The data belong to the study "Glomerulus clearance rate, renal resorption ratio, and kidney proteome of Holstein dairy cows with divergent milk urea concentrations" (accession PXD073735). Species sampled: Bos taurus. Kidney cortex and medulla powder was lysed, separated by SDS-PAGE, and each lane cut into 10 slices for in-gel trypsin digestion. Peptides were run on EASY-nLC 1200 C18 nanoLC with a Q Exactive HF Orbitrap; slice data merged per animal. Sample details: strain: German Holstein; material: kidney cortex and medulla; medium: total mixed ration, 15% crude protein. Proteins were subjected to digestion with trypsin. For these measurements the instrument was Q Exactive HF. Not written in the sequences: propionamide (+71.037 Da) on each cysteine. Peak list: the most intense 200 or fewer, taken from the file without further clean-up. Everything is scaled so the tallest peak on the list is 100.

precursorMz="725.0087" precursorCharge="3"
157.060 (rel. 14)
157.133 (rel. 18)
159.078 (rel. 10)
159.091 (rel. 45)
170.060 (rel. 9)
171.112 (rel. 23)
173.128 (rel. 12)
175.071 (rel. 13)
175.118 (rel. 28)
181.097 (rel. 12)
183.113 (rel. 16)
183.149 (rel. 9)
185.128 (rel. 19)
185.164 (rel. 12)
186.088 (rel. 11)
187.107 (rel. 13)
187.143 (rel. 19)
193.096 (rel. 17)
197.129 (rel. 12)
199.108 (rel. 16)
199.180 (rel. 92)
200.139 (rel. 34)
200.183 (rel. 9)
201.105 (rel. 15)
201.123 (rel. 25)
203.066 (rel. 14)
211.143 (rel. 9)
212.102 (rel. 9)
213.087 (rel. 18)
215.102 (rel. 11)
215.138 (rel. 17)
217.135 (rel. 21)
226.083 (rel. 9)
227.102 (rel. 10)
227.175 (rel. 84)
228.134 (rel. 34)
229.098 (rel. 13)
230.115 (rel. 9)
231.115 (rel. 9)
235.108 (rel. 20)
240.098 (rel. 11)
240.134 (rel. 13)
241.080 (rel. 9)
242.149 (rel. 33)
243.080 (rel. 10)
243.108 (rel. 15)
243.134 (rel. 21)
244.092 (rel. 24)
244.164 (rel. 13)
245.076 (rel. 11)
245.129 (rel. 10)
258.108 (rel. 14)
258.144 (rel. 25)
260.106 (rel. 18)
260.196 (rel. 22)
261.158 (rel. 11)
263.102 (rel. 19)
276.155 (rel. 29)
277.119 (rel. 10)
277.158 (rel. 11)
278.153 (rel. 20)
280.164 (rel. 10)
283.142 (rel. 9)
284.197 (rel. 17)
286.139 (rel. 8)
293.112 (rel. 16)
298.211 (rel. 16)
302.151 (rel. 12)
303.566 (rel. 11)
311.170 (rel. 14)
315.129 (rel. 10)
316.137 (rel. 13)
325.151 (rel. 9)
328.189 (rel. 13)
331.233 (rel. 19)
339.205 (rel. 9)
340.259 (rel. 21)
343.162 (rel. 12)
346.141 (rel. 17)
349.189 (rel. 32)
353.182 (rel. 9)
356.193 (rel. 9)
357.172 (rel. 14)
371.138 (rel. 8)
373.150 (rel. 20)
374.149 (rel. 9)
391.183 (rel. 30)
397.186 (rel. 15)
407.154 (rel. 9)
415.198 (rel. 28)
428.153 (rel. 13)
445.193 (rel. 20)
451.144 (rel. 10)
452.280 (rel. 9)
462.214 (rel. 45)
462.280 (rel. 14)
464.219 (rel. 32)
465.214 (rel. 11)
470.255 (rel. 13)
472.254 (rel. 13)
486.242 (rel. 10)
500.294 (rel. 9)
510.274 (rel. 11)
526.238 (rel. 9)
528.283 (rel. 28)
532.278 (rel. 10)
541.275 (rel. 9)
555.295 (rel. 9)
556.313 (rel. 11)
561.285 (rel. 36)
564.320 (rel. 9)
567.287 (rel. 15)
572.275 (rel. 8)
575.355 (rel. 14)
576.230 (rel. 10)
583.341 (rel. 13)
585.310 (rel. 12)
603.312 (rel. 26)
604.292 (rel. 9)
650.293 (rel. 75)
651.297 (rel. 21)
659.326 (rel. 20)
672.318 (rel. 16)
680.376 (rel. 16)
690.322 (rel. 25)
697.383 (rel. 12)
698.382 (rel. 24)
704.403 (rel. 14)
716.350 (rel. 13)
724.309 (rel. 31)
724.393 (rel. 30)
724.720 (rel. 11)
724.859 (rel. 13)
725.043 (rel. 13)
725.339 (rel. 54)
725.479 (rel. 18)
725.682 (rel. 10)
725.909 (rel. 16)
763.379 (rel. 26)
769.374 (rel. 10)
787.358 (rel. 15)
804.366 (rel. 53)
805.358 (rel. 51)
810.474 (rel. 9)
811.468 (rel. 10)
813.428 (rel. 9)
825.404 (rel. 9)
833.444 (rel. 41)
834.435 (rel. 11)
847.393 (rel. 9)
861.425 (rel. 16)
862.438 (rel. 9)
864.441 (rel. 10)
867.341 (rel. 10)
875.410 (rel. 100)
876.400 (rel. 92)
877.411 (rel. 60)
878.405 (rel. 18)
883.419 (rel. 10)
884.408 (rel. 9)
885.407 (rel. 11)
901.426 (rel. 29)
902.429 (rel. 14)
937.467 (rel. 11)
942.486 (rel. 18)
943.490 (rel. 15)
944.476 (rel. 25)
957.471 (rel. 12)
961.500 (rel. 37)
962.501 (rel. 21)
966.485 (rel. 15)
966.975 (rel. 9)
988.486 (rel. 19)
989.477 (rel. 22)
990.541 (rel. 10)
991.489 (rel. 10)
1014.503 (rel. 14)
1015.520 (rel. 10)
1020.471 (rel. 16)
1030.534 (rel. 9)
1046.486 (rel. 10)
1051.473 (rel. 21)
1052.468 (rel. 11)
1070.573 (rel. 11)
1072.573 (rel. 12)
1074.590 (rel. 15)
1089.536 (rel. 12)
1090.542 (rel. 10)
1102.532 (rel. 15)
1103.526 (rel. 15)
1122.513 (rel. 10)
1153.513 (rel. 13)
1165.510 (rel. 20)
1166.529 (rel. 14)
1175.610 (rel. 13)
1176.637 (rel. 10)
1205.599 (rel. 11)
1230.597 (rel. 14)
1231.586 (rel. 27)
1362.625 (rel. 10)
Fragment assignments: 278.153 y2 +MK | 349.189 y3 +A | 464.219 y4 +D | 650.293 y5 +W | 763.379 y6 +I | 1051.473 y8 +CN | 526.238 y8++ | 1165.510 y9 +N | 227.175 b2 +LL | 340.259 b3 +L | 861.425 b8 | 199.180 a2 | 159.091 immonium W | 200.183 a2 iso1 | 651.297 y5 iso1 | 1052.468 y8 iso1
Rank 1: LLLAGYDDFNCNIWDAMK (secure, 99%)
Modifications: only the fixed ones; Theoretical neutral mass: 2172.0020 Da; Error: +1.0 ppm; Matched intensity: 15%; Bonds covered: 10 of 17; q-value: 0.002; Residues whose order the peaks leave open: A4-D8, C11-N12, M17-K18
Likely interfering peptide: SDLEMQYETLQEELMALK (3+), giving 203.066 b2 | 260.196 y2 | 331.233 y3 | 445.193 b4 | 575.355 y5 | 576.230 b5 | 704.403 y6 | 833.444 y7 | 961.500 y8 | 1074.590 y9